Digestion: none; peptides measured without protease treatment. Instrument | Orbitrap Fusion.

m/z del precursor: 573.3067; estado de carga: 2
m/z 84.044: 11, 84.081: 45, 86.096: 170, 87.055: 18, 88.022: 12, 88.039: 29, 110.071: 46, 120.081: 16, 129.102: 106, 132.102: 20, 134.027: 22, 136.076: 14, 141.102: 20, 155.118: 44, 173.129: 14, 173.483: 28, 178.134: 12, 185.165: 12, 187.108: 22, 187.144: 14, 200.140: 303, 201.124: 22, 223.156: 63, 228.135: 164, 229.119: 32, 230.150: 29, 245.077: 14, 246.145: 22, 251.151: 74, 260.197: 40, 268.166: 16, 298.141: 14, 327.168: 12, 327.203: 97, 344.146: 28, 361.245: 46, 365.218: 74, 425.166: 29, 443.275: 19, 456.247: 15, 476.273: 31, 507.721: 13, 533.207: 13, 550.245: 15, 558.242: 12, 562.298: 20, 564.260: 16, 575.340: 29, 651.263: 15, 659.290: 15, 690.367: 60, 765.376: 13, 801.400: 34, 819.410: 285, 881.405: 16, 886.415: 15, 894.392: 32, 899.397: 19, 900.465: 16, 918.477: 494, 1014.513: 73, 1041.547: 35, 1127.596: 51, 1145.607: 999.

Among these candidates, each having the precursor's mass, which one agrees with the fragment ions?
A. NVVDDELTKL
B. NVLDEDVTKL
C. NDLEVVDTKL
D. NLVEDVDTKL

Choice D (NLVEDVDTKL).

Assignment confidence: firm, 99%
Explained peaks: 1145.61: p, 918.48: y8, 200.14: a2, 819.41: y7, 86.10: immonium L/I, 228.14: b2, 327.20: b3, 1014.51: b9, 690.37: y6, 361.25: y3, 84.08: immonium K-NH3, 260.20: y2, 801.40: y7-H2O, 229.12: VE internal, 476.27: y4, 88.04: immonium D, 230.15: TK internal, 575.34: y5, 344.15: VED internal, 201.12: VE-CO internal, 132.10: y1, 87.06: a1, 900.47: y8-H2O, 886.42: b8, 456.25: b4, 245.08: ED internal, 84.04: immonium E-H2O